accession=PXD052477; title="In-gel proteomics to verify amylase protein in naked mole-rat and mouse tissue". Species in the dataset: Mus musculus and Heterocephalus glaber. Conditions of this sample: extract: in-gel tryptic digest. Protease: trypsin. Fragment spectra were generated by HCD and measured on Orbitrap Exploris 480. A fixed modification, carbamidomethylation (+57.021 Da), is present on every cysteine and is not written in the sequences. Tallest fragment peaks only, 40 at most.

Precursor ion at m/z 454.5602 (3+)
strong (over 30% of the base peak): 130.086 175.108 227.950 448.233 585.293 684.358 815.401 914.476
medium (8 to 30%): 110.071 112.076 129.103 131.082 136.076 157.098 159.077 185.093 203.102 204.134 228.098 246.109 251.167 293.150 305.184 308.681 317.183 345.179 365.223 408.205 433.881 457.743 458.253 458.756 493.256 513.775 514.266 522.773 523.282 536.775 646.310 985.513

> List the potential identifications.
TTSSAVMVHCLR
Estimated confidence: 0.99
Not ruled out: none

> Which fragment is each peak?
448.233 y3 | 585.293 y4 | 293.150 y4^2 | 684.358 y5 | 815.401 y6 | 408.205 y6^2 | 914.476 y7 | 457.743 y7^2 | 985.513 y8 | 493.256 y8^2 | 536.775 y9^2 | 203.102 b2 | 185.093 b2-H2O | 175.108 a2 | 131.082 internal SA-CO | 159.077 internal SA | 228.098 internal SSA-H2O | 246.109 internal SSA | 345.179 internal SSAV | 110.071 immonium H

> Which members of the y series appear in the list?
y3, y4, y5, y6, y7, y8 and y9.

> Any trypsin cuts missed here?
No, none.

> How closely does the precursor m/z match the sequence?
The theoretical value, m/z 454.5603, yields a relative error of -0.3 ppm.

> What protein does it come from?
Carboxylic ester hydrolase (LOC101715800, A0AAX6T9E6, Heterocephalus glaber), residues 275 to 286; the same sequence is also encoded elsewhere (other genes: 1).